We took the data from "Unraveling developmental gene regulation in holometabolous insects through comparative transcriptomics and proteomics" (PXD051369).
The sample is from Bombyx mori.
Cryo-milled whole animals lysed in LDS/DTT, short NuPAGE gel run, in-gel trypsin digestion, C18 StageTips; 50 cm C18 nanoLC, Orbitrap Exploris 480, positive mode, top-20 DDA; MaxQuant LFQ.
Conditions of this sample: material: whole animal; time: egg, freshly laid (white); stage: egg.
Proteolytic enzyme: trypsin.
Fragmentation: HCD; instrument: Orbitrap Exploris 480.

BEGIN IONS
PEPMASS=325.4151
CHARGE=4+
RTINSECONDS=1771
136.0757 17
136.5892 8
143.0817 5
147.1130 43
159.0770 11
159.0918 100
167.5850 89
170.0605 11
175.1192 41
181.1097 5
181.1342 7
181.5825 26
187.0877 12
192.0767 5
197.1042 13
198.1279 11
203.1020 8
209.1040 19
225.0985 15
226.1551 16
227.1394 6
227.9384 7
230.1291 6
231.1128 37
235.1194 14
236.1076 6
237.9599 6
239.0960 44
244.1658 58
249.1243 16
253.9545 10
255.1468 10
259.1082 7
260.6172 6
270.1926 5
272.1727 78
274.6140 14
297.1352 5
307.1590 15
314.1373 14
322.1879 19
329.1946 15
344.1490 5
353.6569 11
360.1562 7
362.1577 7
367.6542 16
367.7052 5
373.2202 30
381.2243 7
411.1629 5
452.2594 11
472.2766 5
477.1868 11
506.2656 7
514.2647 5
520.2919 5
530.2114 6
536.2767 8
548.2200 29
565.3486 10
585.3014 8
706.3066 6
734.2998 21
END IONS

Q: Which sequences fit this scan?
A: HSHDAWLAHPK 99%

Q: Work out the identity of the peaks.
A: 147.11 (y1); 244.17 (y2); 381.22 (y3); 452.26 (y4); 565.35 (y5); 225.10 (b2); 362.16 (b3); 181.58 (b3(2+)); 477.19 (b4); 239.10 (b4(2+)); 548.22 (b5); 274.61 (b5(2+)); 734.30 (b6); 367.65 (b6(2+)); 226.16 (y2-H2O); 227.14 (y2-NH3); 367.71 (y6-NH3(2+)); 344.15 (b3-H2O); 530.21 (b5-H2O); 197.10 (a2); 706.31 (a6); 181.11 (int AH-CO); 209.10 (int AH); 235.12 (int HP); 322.19 (int LAH); 411.16 (int SHDA); 159.09 (imm. W)

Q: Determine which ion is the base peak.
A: Peak at m/z 159.0918, assigned imm. W: the immonium ion of tryptophan.

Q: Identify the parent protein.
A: Egg-specific protein (693022, Q17219), residues 498 to 508.

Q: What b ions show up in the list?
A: b2, b3, b4, b5 and b6.